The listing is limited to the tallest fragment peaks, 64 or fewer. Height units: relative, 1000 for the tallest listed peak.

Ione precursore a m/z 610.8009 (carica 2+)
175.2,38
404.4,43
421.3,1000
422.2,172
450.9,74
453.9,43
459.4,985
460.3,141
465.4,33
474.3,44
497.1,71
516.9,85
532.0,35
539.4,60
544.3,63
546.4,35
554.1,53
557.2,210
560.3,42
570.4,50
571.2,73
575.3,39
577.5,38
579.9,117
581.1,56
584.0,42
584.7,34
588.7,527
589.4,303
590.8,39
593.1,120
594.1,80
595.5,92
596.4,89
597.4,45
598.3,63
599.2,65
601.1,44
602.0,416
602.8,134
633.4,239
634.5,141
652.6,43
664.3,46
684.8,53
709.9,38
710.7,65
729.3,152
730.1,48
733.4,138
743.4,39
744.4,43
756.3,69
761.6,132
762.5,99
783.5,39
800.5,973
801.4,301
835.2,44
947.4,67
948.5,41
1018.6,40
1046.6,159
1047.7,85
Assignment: TSDRQPDFVR
Reliability: 99%
Close rivals: none found
Formula: C51H81N17O18; Mass error: -6.0 ppm; Share of listed intensity explained: 59%; Cleavages seen: 7 of 9; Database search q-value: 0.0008; Organism: Chlamydomonas reinhardtii; Observed mass: 1219.587 Da; Residues the ladder does not order: T1-S2, P6-D7
Annotated peaks:
175.2 → y1
404.4 → y3-NH3
421.3 → y3
422.2 → y3 iso1
459.4 → y7++
460.3 → b4
516.9 → y8++
570.4 → b5-H2O
571.2 → b5-NH3
602.0 → precursor-H2O++
633.4 → y5
743.4 → y6-H2O
744.4 → y6-NH3
761.6 → y6
783.5 → b7-NH3
800.5 → b7
801.4 → b7 iso1
947.4 → b8
948.5 → b8 iso1
1018.6 → a9
1046.6 → b9
1047.7 → b9 iso1

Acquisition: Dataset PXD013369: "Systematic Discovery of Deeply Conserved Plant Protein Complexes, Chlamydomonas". The sample analysed here came from Chlamydomonas reinhardtii. The protease here was trypsin. The fragment scans are low resolution (about ±0.5 m/z).